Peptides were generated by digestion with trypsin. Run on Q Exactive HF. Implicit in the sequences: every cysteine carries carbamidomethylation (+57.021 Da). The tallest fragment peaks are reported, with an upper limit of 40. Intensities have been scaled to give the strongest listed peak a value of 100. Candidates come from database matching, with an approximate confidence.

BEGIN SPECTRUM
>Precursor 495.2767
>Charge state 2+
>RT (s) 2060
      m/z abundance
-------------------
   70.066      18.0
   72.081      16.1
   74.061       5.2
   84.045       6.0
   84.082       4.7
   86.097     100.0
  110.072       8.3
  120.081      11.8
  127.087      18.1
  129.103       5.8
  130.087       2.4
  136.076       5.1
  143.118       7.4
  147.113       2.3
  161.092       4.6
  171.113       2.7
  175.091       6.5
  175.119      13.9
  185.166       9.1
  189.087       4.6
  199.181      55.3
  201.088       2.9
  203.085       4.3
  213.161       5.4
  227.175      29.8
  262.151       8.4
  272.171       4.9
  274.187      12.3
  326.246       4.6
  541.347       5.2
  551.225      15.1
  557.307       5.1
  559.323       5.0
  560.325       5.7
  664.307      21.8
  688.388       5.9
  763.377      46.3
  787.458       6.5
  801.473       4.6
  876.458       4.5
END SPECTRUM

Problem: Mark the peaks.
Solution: {"175.119": "y1", "262.151": "y2", "551.225": "y4", "664.307": "y5", "763.377": "y6", "876.458": "y7", "227.175": "b2", "326.246": "b3", "199.181": "a2", "185.166": "int IV-CO", "213.161": "int IV", "72.081": "V immonium", "84.045": "E-H2O immonium", "86.097": "L/I immonium"}

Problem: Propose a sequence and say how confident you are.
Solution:
1. IIVICESR (confident)

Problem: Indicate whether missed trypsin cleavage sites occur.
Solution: No, none.